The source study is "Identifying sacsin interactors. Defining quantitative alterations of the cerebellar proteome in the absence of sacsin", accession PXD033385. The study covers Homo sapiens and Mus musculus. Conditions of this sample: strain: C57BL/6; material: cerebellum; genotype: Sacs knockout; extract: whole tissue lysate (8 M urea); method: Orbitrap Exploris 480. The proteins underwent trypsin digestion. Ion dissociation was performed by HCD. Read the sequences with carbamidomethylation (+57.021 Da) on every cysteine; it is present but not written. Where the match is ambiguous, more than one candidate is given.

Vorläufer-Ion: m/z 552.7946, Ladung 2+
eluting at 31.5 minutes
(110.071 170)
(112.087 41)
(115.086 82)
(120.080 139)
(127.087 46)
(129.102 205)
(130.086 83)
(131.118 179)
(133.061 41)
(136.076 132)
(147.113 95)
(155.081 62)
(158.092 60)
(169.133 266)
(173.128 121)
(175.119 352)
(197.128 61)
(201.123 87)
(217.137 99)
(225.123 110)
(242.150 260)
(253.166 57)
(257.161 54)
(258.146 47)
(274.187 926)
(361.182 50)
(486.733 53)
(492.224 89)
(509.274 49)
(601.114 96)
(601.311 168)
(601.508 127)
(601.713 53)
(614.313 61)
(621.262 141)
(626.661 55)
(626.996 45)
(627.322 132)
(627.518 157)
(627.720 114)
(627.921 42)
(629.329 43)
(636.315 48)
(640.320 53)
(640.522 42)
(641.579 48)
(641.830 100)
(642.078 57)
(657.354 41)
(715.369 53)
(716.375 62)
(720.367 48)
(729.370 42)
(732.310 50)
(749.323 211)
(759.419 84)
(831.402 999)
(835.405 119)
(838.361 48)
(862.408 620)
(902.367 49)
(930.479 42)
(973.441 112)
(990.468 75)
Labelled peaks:
b7 831.402
y2 274.187
y1 175.119
y7 835.405
b6 716.375
y1-NH3 158.092
b2-NH3 253.166
y2-NH3 257.161
y6 720.367
b8 930.479
immonium R-NH3 112.087
Peptide matches:
1. LRDMLSDVR (0.99)
PTMs: none
Chemical formula: C45H81N15O15S
Mass error: -1.0 ppm
Bonds covered: 5 of 8
Residues the ladder does not order: L1-R2, M4-S6